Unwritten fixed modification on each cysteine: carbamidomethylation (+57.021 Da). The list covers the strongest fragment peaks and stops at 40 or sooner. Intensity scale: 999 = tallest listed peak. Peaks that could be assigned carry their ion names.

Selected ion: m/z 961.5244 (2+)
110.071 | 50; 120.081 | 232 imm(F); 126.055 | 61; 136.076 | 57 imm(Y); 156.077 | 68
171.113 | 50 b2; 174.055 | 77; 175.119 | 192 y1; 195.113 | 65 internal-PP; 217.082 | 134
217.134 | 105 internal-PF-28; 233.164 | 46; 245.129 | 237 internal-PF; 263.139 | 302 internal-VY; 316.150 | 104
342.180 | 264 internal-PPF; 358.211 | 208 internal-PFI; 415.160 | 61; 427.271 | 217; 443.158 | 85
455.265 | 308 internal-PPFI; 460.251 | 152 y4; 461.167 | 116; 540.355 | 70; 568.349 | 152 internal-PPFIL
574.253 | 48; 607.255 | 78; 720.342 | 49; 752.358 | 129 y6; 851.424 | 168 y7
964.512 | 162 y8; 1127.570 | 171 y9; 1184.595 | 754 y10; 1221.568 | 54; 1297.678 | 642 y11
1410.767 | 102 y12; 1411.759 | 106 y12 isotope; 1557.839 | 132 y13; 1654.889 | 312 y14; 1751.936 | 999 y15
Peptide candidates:
* VAPPFILGYLVYEGVER, probability 99%
Modifications: none; Calculated monoisotopic mass: 1921.0349 Da; Error: -0.4 ppm; Backbone bonds with an ion: 12 of 16; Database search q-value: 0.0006; Taxon: Spodoptera frugiperda; Measured neutral mass: 1921.034 Da; Order not shown by the fragments: V1-A2, Y12-E13, G14-E16

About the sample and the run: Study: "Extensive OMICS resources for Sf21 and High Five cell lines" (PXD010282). Species in the dataset: Spodoptera frugiperda and Trichoplusia ni. Recorded for this sample: strain: Sf21; material: cells; extract: tryptic peptides, high pH reversed-phase prefractionated; method: MaxQuant Andromeda peak list, HCD FTMS. The digestion used trypsin. Peaks come from MaxQuant's processed lists, in which most multiply charged fragments are given as 1+.